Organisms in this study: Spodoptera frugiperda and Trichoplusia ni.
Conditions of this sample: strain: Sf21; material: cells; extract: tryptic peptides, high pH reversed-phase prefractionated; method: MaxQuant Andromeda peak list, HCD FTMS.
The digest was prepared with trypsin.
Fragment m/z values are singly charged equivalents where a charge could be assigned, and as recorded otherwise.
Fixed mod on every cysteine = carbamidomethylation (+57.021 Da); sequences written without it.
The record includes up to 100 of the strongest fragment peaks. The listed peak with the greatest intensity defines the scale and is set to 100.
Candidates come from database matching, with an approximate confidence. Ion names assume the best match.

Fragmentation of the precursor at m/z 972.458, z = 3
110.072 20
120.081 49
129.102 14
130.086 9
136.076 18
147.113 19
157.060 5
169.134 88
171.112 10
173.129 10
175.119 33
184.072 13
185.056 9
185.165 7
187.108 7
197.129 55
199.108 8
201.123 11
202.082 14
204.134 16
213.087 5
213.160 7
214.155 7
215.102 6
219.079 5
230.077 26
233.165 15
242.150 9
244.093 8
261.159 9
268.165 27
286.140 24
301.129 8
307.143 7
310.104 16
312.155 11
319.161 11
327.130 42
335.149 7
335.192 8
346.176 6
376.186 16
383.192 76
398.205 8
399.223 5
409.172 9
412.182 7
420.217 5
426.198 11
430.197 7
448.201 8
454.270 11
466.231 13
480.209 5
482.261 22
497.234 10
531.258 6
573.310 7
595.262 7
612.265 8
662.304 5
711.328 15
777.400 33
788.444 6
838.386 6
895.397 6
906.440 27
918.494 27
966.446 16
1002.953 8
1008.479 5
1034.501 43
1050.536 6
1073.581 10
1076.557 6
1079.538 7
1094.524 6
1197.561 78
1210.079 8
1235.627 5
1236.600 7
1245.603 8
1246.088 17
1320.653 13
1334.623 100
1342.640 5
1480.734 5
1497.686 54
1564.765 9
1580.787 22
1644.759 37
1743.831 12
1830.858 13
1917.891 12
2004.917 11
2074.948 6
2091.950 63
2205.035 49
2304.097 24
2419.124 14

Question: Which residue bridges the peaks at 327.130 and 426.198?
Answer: gap=99.068; residue=valine (V); residue mass=99.068

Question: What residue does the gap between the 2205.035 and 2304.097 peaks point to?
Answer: The gap equals 99.062 and corresponds to valine (V), which has a residue mass of 99.068.

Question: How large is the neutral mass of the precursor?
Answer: (m/z − 1.00728) × 3 = 2914.352 Da.

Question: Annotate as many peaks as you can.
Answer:
* 175.119 = y1 +R
* 573.310 = y5
* 777.400 = y7 +GF
* 906.440 = y8 +E
* 1034.501 = y9 +Q
* 1197.561 = y10 +Y
* 1334.623 = y11 +H
* 1497.686 = y12 +Y
* 1644.759 = y13 +F
* 1743.831 = y14 +V
* 1830.858 = y15 +S
* 1917.891 = y16 +S
* 2004.917 = y17 +S
* 1002.953 = y17++
* 2091.950 = y18 +S
* 2205.035 = y19 +I
* 2304.097 = y20 +V
* 2419.124 = y21 +D
* 1210.079 = y21++
* 230.077 = b2 +ND
* 327.130 = b3 +P
* 426.198 = b4 +V
* 497.234 = b5 +A
* 612.265 = b6 +D
* 711.328 = b7 +V
* 2074.948 = y18-NH3
* 310.104 = b3-NH3
* 409.172 = b4-NH3
* 480.209 = b5-NH3
* 202.082 = a2
* 398.205 = a4
* 966.446 = precursor-H2O+++
* 169.134 = int(PV-CO)
* 171.112 = int(VA)
* 173.129 = int(IS-CO)
* 185.165 = int(VI-CO)
* 187.108 = int(SV)
* 197.129 = int(PV)
* 201.123 = int(IS)
* 213.087 = int(DP)
* 213.160 = int(VI)
* 215.102 = int(DV)
* 268.165 = int(PVA)
* 286.140 = int(VAD)
* 301.129 = int(YH)
* 312.155 = int(DPV)
* 383.192 = int(DPVA)
* 399.223 = int(ADVI)
* 448.201 = int(FYH)
* 482.261 = int(PVADV)
* 110.072 = H immonium
* 120.081 = F immonium
* 136.076 = Y immonium

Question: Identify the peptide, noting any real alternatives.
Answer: NDPVADVISSSSVFYHYQEGFNNAVR
Est. probability: 0.99
Competing matches: none close

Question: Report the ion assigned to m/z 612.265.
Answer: Peak at m/z 612.265, assigned b6: the first 6 residues (NDPVAD), charge 1+.

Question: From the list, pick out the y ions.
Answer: y1, y5, y7, y8, y9, y10, y11, y12, y13, y14, y15, y16, y17, y18, y19, y20 and y21.

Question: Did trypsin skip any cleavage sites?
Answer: Zero missed sites.